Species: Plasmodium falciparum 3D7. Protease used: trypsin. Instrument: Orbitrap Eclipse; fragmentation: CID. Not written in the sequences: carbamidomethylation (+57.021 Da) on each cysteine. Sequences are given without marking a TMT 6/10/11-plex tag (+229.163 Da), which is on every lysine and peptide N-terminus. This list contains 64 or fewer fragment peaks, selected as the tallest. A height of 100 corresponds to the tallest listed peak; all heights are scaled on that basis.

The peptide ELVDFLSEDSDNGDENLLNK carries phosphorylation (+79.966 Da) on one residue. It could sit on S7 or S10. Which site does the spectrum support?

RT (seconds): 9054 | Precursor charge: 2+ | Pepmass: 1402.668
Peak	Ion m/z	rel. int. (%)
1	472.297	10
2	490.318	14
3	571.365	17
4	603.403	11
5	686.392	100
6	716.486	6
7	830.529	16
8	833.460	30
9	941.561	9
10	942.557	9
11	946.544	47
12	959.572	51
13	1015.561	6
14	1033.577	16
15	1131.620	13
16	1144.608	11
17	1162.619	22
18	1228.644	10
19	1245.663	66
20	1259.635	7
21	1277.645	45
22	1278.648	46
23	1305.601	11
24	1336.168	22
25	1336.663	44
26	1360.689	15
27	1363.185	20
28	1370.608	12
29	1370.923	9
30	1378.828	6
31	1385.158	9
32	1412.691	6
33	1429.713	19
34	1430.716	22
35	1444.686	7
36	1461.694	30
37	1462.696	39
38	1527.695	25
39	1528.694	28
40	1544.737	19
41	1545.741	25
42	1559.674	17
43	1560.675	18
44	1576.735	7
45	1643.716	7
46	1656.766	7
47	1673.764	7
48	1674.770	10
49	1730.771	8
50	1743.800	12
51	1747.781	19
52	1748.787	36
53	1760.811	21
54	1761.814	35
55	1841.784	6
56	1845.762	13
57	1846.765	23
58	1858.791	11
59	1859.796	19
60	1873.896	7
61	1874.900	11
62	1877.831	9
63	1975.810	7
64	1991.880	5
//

The modification is located at S10, i.e. ELVDFLSEDS(+79.97)DNGDENLLNK. Ion(s) b8 at 1162.619, b9 at 1277.645 and y11 at 1527.695: match for S10, no match for S7.

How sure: 99%
Peak labels: 490.318 -> y2; 603.403 -> y3; 716.486 -> y4; 830.529 -> y5; 959.572 -> y6; 1131.620 -> y8; 1245.663 -> y9; 1360.689 -> y10; 1527.695 -> y11; 1858.791 -> y14; 472.297 -> b2; 571.365 -> b3; 686.392 -> b4; 833.460 -> b5; 946.544 -> b6; 1033.577 -> b7; 1162.619 -> b8; 1277.645 -> b9; 1559.674 -> b11; 1845.762 -> b14; 941.561 -> y6-H2O; 1228.644 -> y9-NH3; 1429.713 -> y11-H3PO4; 1544.737 -> y12-H3PO4; 1760.811 -> y14-H3PO4; 1873.896 -> y15-H3PO4; 1015.561 -> b7-H2O; 1144.608 -> b8-H2O; 1259.635 -> b9-H2O; 1461.694 -> b11-H3PO4; 1747.781 -> b14-H3PO4; 942.557 -> y6-H2O M+1; 1278.648 -> b9 M+1; 1430.716 -> y11-H3PO4 M+1; 1462.696 -> b11-H3PO4 M+1; 1528.694 -> y11 M+1; 1545.741 -> y12-H3PO4 M+1; 1560.675 -> b11 M+1; 1748.787 -> b14-H3PO4 M+1; 1761.814 -> y14-H3PO4 M+1; 1846.765 -> b14 M+1; 1859.796 -> y14 M+1; 1874.900 -> y15-H3PO4 M+1